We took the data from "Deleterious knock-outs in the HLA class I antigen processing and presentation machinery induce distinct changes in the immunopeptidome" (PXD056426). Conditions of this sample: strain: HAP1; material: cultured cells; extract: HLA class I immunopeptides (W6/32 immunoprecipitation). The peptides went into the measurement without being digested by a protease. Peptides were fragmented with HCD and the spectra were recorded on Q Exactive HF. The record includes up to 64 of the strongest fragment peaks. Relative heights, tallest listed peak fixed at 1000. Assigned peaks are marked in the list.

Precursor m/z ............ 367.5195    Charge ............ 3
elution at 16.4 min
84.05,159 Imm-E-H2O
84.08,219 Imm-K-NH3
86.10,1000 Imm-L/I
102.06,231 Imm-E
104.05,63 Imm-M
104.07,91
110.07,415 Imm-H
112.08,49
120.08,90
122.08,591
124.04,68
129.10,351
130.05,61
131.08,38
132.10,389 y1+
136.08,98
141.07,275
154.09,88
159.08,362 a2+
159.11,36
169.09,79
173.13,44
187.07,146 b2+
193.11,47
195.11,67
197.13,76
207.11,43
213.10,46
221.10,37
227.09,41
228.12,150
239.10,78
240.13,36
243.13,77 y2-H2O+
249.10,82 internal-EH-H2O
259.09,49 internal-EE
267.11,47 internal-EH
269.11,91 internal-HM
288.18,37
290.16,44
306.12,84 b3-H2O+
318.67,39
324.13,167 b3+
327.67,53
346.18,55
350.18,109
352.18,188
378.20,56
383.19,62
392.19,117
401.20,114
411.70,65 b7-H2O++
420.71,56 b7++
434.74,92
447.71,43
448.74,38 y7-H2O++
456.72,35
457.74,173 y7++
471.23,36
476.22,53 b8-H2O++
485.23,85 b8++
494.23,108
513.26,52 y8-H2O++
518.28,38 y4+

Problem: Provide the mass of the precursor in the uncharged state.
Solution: The m/z less the proton mass (1.00728), all multiplied by 3, is 1099.537 Da.

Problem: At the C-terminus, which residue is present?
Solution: Residue: leucine or isoleucine (L/I).

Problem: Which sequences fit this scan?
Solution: GEHMKKEEL (99%)